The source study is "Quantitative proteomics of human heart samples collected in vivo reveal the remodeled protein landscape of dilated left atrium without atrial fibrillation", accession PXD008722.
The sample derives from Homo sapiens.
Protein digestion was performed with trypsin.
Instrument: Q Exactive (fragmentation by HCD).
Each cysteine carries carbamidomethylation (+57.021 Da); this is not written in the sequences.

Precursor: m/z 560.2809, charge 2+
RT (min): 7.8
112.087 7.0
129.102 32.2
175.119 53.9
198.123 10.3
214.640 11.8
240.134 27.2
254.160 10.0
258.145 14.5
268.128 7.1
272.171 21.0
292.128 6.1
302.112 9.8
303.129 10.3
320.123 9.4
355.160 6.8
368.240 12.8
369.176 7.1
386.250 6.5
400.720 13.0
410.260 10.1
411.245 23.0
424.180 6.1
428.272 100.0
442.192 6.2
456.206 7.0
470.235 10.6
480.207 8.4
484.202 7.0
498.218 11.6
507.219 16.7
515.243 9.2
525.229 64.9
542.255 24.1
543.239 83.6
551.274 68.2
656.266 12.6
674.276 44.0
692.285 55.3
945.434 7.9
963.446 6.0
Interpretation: W(kyn)EEKDPRR [very low, 35%]
Precursor neutral mass: 1118.547 Da
Peak labels: {"y1": 175.119, "y3": 428.272, "y6^2": 400.720, "b2": 320.123, "b5": 692.285, "b7": 945.434, "y3-H2O": 410.260, "y3-NH3": 411.245, "b2-H2O": 302.112, "b5-H2O": 674.276, "a2": 292.128, "precursor-H2O^2": 551.274, "int(EK-H2O)": 240.134, "int(PR)": 254.160, "int(EK)": 258.145, "imm. R-NH3": 112.087}